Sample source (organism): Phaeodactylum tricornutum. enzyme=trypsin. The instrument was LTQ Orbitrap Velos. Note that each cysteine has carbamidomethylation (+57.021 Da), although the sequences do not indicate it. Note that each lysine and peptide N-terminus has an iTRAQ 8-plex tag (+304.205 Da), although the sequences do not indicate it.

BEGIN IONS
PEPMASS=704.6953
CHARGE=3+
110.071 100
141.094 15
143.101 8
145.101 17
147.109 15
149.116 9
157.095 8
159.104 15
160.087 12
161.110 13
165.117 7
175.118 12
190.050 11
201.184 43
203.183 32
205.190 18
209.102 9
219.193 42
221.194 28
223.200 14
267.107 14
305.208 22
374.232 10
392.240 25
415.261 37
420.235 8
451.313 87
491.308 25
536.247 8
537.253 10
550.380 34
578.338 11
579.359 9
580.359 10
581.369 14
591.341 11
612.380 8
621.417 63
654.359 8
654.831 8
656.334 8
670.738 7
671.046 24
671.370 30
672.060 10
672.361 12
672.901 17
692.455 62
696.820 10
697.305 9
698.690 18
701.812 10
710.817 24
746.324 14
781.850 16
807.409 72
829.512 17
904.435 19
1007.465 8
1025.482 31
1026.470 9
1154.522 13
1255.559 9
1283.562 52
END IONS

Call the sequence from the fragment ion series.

Since the precursor at m/z 704.6953 has charge 3+, its neutral mass is 2111.064 Da.

y ions, from the C-terminus, starting at water plus a proton (19.018):
y1 451.313: +432.295 = K(+304.21)
y2 550.380: +99.067 = V
y3 621.417: +71.037 = A
y4 692.455: +71.038 = A
y5 829.512: +137.057 = H
Whole peptide (MH+) minus the last y ion: 1282.56 = residues left unassigned

Beginning at a proton (1.007), read the b ions from the N-terminus:
b1 392.240: +391.233 = S with the terminal +304.21
b2 491.308: +99.068 = V
b3 578.338: +87.030 = S
b5 807.409: +229.071 = tentatively D + N, order unknown
b(n) 1025.482: +218.073 = tentatively A + M(+15.99), or M + S, order unknown
b(n) 1154.522: +129.040 = E
b(n) 1283.562: +129.040 = E

Reading, N- to C-terminus: SVS[229.071 Da][218.073 Da]EEHAAVK (unresolved stretches are given as masses).

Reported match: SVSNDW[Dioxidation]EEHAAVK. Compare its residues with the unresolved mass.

229.071 Da is ND, whose residues add up to 229.070.
218.073 Da is W[Dioxidation], whose residues add up to 218.069.
Peptide mass: 2111.074 Da (calculated).

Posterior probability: 0.90
Explained peaks:
110.071	imm(H)
209.102	internal HA
267.107	internal EH
305.208	tag ion
392.240	b(1)
415.261	y(5)++
451.313	y(1)
491.308	b(2)
550.380	y(2)
578.338	b(3)
621.417	y(3)
692.455	y(4)
698.690	p-H2O+++
701.812	b(9)-H2O++
710.817	b(9)++
746.324	b(10)++
781.850	b(11)++
807.409	b(5)
829.512	y(5)
1007.465	b(6)-H2O
1025.482	b(6)
1154.522	b(7)
1255.559	a(8)
1283.562	b(8)